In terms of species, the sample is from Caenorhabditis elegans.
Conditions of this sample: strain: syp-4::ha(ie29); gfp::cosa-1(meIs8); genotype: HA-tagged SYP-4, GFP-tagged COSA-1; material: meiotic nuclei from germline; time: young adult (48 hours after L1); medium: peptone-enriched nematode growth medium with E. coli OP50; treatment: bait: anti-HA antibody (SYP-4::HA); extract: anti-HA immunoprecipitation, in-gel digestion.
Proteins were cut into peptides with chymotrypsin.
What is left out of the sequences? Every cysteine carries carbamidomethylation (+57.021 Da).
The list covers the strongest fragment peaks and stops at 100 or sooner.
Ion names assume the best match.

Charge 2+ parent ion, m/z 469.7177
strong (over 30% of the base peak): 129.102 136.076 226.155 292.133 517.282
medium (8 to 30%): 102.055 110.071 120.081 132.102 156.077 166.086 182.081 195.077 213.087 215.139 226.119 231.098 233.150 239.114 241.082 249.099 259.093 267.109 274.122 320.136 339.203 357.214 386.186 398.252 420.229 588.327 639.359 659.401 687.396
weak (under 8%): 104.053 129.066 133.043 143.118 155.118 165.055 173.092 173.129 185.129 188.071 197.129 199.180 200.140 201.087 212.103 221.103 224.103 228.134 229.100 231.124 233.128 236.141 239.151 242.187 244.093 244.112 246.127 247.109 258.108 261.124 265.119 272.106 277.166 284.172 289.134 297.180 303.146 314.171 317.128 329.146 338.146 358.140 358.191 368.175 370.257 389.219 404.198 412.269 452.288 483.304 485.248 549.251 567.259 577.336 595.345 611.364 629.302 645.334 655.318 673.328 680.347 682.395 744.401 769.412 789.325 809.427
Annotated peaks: 132.102 y1 | 292.133 y2 | 420.229 y3 | 517.282 y4 | 680.347 y5 | 259.093 b2 | 274.122 y2-H2O | 241.082 b2-H2O | 789.325 b6-H2O | 102.055 a1 | 231.098 a2 | 386.186 int(PKC) | 389.219 int(YPK) | 549.251 int(YPKC) | 133.043 imm(C(cam)) | 136.076 imm(Y)
Candidate: EEYPKCL
Certainty: 99%
Modified residues: only the fixed ones
Calculated mass: 937.4215 Da
Bonds covered: 5 of 6
From protein: Large ribosomal subunit protein uL10 (rplp-0, Q93572)
Precursor neutral mass: 937.421 Da
Stretches of unproven order: none